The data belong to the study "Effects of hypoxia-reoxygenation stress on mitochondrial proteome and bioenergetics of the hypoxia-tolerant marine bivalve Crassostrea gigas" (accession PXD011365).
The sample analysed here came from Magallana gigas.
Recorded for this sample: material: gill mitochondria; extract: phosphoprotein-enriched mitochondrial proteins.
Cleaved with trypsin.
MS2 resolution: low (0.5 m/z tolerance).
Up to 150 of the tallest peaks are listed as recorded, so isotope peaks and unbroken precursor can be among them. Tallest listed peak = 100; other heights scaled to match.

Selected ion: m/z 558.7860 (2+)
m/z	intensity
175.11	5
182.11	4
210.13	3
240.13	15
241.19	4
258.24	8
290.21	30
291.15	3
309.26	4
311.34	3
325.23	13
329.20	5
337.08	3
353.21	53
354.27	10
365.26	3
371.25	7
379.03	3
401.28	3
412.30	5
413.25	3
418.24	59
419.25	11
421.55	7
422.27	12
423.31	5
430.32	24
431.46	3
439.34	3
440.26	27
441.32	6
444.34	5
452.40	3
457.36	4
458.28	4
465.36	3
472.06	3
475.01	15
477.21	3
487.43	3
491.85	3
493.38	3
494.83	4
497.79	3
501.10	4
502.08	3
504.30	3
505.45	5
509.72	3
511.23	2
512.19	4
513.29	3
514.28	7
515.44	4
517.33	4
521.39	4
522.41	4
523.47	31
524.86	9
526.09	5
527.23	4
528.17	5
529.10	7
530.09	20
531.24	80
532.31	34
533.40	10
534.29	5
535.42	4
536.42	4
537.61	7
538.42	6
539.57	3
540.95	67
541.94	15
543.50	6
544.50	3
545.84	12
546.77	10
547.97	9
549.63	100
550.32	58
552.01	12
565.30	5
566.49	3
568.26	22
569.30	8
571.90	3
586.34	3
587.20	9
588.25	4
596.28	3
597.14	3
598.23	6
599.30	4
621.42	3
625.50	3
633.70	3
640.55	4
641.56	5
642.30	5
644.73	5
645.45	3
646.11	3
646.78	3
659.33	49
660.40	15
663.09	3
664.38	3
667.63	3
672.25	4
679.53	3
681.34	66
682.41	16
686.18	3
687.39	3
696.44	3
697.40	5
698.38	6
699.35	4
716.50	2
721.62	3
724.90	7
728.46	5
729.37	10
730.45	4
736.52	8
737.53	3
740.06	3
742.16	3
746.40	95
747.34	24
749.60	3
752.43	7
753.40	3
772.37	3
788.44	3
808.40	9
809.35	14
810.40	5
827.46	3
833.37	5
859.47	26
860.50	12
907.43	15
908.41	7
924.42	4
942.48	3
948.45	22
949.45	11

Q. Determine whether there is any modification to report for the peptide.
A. None to report.

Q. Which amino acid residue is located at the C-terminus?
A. Arginine (R).

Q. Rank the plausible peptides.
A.
  EQLSQLQDR 99%

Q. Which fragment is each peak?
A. 175.11 = y1, 240.13 = b2-H2O, 258.24 = b2, 290.21 = y2, 353.21 = b3-H2O, 371.25 = b3, 418.24 = y3, 419.25 = y3 iso1, 430.32 = y7++ or a4, 440.26 = b4-H2O, 441.32 = b4-H2O iso1, 531.24 = y4, 532.31 = y4 iso1, 549.63 = p-H2O++, 568.26 = b5-H2O, 586.34 = b5, 659.33 = y5, 660.40 = y5 iso1, 681.34 = b6-H2O, 682.41 = b6-H2O iso1, 729.37 = y6-NH3, 730.45 = y6-NH3 iso1, 746.40 = y6, 747.34 = y6 iso1, 809.35 = b7-H2O, 827.46 = b7, 859.47 = y7, 860.50 = y7 iso1, 924.42 = b8-H2O, 942.48 = b8

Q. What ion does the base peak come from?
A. The peak at m/z 549.63 is the ion p-H2O++, which here means the whole peptide after loss of water.

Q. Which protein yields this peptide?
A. Serine/threonine-protein phosphatase 6 regulatory subunit 3 (A0A8W8J921), residues 224 to 232; it is shared, with other genes numbering 2.